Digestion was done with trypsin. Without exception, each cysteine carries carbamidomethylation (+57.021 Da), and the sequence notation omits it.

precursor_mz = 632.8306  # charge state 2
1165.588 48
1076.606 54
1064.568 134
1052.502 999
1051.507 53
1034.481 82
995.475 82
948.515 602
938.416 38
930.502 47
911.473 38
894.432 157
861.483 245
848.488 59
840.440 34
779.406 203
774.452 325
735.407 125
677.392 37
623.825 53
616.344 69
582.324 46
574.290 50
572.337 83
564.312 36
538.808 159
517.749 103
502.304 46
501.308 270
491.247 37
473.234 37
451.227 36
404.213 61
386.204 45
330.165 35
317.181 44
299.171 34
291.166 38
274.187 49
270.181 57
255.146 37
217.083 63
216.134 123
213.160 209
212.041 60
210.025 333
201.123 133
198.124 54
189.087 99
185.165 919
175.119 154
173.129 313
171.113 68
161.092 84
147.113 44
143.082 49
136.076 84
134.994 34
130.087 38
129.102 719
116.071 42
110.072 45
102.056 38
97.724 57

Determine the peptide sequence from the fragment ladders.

Precursor neutral mass is 1263.647 Da (m/z 632.8306, charge state 2+).

y fragments, read from the C-terminus, starting with one water and one proton (19.018):
y1 175.119: +156.101 = R
y2 274.187: +99.068 = V
y(n) 616.344: +342.157 = a stretch that the mass alone does not identify
y(n) 779.406: +163.062 = Y
y(n) 894.432: +115.026 = D
y(n) 995.475: +101.043 = T
y(n) 1052.502: +57.027 = G
y(n) 1165.588: +113.086 = L/I
What remains between the final y ion and the whole peptide (MH+)? 99.07 = V

b ladder, read from the N-terminal end, beginning with a proton (1.007):
b2 213.160: +212.153 = tentatively L/I + V, order unknown
b3 270.181: +57.021 = G

These singly charged ions give only part of the sequence: VLGTDY<342.157>VR. Leu and Ile weigh the same, so both are written L.

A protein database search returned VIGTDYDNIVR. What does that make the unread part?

342.157 Da is DNI, whose residues add up to 342.154.
The peptide's calculated mass is 1263.646 Da.

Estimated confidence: 99%
Peak identities:
  136.076 imm(Y)
  171.113 internal IG
  175.119 y1
  185.165 a2
  213.160 b2
  217.083 internal TD
  270.181 b3
  274.187 y2
  517.749 y9-18^2
  574.290 y10-18^2
  616.344 y5
  623.825 p-18^2
  779.406 y6
  894.432 y7
  995.475 y8
  1034.481 y9-18
  1052.502 y9
  1165.588 y10
Looks chimeric with: TSKSSPLIFER, 2+, precursor 632.85. Ions: b2 189.087, b3 317.181, b4 404.213, y3 451.227, b5 491.247, y4 564.312, y6 774.452, y7 861.483, y8 948.515, y9 1076.606